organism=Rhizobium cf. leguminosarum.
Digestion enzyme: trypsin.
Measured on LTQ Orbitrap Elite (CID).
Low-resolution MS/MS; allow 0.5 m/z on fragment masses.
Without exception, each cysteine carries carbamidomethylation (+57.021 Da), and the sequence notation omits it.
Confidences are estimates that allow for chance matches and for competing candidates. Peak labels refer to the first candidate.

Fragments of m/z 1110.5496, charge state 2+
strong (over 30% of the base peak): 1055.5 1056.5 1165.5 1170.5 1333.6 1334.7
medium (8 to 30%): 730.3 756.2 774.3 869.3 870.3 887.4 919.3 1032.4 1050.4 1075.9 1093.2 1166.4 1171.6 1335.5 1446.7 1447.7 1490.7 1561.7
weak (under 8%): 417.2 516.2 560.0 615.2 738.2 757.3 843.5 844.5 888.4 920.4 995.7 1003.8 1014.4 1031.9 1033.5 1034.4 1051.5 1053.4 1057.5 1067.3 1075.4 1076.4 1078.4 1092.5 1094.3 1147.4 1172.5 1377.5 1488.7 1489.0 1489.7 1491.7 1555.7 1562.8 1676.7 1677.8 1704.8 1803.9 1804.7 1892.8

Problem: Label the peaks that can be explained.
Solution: [(417.2, "y3"), (615.2, "y5"), (730.3, "y6"), (756.2, "b7-H2O"), (774.3, "b7"), (843.5, "y7"), (869.3, "b8-H2O"), (887.4, "b8"), (888.4, "b8 isotope"), (1032.4, "b9-H2O"), (1050.4, "b9"), (1051.5, "b9 isotope"), (1055.5, "y9"), (1056.5, "y9 isotope"), (1147.4, "b10-H2O"), (1165.5, "b10"), (1166.4, "b10 isotope"), (1170.5, "y10"), (1171.6, "y10 isotope"), (1333.6, "y11"), (1334.7, "y11 isotope"), (1377.5, "b12"), (1446.7, "y12"), (1447.7, "y12 isotope"), (1490.7, "b13"), (1491.7, "b13 isotope"), (1561.7, "y13"), (1562.8, "y13 isotope"), (1704.8, "b15"), (1803.9, "b16"), (1804.7, "b16 isotope"), (1892.8, "y16")]

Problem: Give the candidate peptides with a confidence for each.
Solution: ITLDTDDIYDPDIDVVELR (confidence 99%)

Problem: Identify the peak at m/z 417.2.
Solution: mz=417.2; ion=y3; description=the last 3 residues (ELR), charge 1+

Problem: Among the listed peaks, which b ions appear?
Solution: b7, b8, b9, b10, b12, b13, b15 and b16.

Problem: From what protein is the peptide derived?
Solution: Phosphate ABC transporter ATP-binding protein (GGE16_000327, A0A3S3YYG1, Rhizobium leguminosarum), residues 85 to 103; it is shared, with other genes numbering 5.

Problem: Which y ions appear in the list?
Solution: y3, y5, y6, y7, y9, y10, y11, y12, y13 and y16.